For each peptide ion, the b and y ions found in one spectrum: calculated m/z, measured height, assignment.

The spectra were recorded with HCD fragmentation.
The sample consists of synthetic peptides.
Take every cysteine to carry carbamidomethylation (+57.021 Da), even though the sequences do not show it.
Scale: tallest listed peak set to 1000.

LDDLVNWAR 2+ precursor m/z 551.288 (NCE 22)
(175.12; 100) = y1
(229.12; 452) = b2
(246.16; 115) = y2
(344.15; 551) = b3
(432.24; 170) = y3
(437.23; 50) = y7++
(457.23; 294) = b4
(494.75; 12) = y8++
(546.28; 1000) = y4
(556.30; 233) = b5
(645.35; 822) = y5
(670.34; 40) = b6
(758.43; 191) = y6
(856.42; 29) = b7
(873.46; 657) = y7
(927.46; 27) = b8
(988.48; 282) = y8

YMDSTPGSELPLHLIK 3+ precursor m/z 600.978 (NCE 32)
(147.11; 132) = y1
(255.67; 4) = y4++
(260.20; 82) = y2
(295.11; 135) = b2
(360.74; 151) = y6++
(373.28; 65) = y3
(410.14; 101) = b3
(417.28; 31) = y7++
(481.81; 3) = y8++
(497.17; 12) = b4
(510.34; 124) = y4
(525.32; 27) = y9++
(553.83; 24) = y10++
(598.22; 32) = b5
(602.36; 1000) = y11++
(623.42; 43) = y5
(652.88; 108) = y12++
(696.40; 11) = y13++
(720.48; 711) = y6
(752.29; 13) = b7
(753.91; 55) = y14++
(819.43; 29) = y15++
(833.56; 129) = y7
(839.32; 9) = b8
(962.60; 67) = y8
(968.37; 34) = b9
(1049.64; 72) = y9
(1106.66; 110) = y10
(1203.71; 274) = y11
(1391.79; 4) = y13

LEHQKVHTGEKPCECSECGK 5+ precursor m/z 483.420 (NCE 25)
(147.11; 74) = y1
(182.59; 41) = y3++
(204.13; 197) = y2
(243.13; 41) = b2
(290.62; 19) = y5++
(325.18; 27) = b8+++
(364.16; 1000) = y3
(370.64; 14) = y6++
(380.19; 51) = b3
(436.74; 88) = b7++
(493.21; 301) = y4
(514.54; 29) = y13+++
(558.61; 295) = b14+++
(580.24; 114) = y5
(611.95; 563) = b15+++
(635.95; 122) = y16+++
(640.96; 448) = b16+++
(678.63; 65) = y17+++
(683.98; 115) = b17+++
(720.78; 26) = y12++
(740.27; 20) = y6

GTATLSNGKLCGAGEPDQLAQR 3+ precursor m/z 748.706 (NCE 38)
(159.08; 172) = b2
(175.12; 232) = y1
(230.11; 66) = b3
(303.18; 95) = y2
(331.16; 111) = b4
(374.21; 212) = y3
(414.22; 133) = y7++
(444.25; 26) = b5
(487.30; 139) = y4
(615.36; 661) = y5
(702.34; 24) = b8
(730.38; 202) = y6
(827.44; 1000) = y7
(830.44; 25) = b9
(857.42; 16) = y16++
(900.94; 29) = y17++
(943.52; 17) = b10
(956.48; 65) = y8
(957.48; 35) = y18++
(1013.50; 292) = y9
(1084.54; 93) = y10
(1141.56; 229) = y11
(1301.59; 245) = y12
(1414.67; 183) = y13

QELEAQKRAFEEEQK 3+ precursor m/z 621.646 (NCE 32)
(147.11; 314) = y1
(258.11; 254) = b2
(275.17; 260) = y2
(371.19; 53) = b3
(404.21; 69) = y3
(500.24; 12) = b4
(518.76; 95) = y8++
(533.26; 101) = y4
(571.27; 10) = b5
(582.80; 150) = y9++
(646.83; 211) = y10++
(662.30; 43) = y5
(665.84; 19) = b11++
(682.35; 842) = y11++
(699.33; 20) = b6
(730.36; 131) = b12++
(746.87; 749) = y12++
(794.88; 311) = b13++
(803.42; 1000) = y13++
(809.37; 43) = y6
(858.91; 144) = b14++
(867.94; 196) = y14++
(880.40; 53) = y7
(1036.51; 30) = y8
(1164.60; 15) = y9
(1459.72; 15) = b12

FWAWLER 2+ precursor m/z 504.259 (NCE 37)
(175.12; 276) = y1
(304.16; 64) = y2
(334.15; 146) = b2
(405.19; 15) = b3
(417.25; 147) = y3
(603.32; 276) = y4
(674.36; 1000) = y5
(860.44; 154) = y6